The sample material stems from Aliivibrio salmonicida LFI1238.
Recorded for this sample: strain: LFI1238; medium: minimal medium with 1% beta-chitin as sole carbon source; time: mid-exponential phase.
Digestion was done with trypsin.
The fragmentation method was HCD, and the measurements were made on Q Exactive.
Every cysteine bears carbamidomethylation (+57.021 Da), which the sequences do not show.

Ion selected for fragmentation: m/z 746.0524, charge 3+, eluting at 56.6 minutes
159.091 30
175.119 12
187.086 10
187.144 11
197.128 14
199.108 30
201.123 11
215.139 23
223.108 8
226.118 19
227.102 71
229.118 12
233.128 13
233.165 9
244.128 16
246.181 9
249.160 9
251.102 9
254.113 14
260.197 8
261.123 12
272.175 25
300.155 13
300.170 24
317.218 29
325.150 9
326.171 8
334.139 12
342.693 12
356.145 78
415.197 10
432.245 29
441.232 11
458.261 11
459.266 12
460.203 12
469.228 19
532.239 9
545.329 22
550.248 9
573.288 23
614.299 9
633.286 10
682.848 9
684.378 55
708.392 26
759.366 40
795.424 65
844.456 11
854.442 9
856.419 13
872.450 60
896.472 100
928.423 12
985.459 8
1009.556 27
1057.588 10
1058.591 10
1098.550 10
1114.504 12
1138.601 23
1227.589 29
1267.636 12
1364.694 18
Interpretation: IWDKTDIPEEITSYLDAVK [secure]
Modifications: none; Formula: C102H158N22O34; Monoisotopic mass: 2235.1311 Da; Precursor error: +1.9 ppm; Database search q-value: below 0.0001; Protein's organism: Aliivibrio salmonicida; Order taken from the database: I1-W2, K4-D6, V18-K19
Identified fragments:
159.091 30 W immonium
175.119 12 unassigned
187.086 10 unassigned
187.144 11 int IT-CO
197.128 14 int IT-H2O
199.108 30 int PE-CO
201.123 11 int DI-CO
215.139 23 int IT
223.108 8 int SY-CO
226.118 19 unassigned
227.102 71 int PE
229.118 12 int DI
233.128 13 unassigned
233.165 9 unassigned
244.128 16 int DK
246.181 9 y(2)
249.160 9 unassigned
251.102 9 int SY
254.113 14 unassigned
260.197 8 unassigned
261.123 12 unassigned
272.175 25 a(2)
300.155 13 int LDA
300.170 24 b(2)
317.218 29 y(3)
325.150 9 unassigned
326.171 8 int DIP
334.139 12 unassigned
342.693 12 unassigned
356.145 78 int PEE
415.197 10 b(3)
432.245 29 y(4)
441.232 11 unassigned
458.261 11 int KTDI
459.266 12 unassigned
460.203 12 int DKTD
469.228 19 int IPEE
532.239 9 unassigned
545.329 22 y(5)
550.248 9 unassigned
573.288 23 unassigned
614.299 9 b(10)(2+)
633.286 10 unassigned
682.848 9 y(12)(2+)
684.378 55 unassigned
708.392 26 y(6)
759.366 40 b(6)
795.424 65 y(7)
844.456 11 a(7)
854.442 9 b(7)-H2O
856.419 13 unassigned
872.450 60 b(7)
896.472 100 y(8)
928.423 12 unassigned
985.459 8 unassigned
1009.556 27 y(9)
1057.588 10 unassigned
1058.591 10 unassigned
1098.550 10 b(9)
1114.504 12 unassigned
1138.601 23 y(10)
1227.589 29 b(10)
1267.636 12 y(11)
1364.694 18 y(12)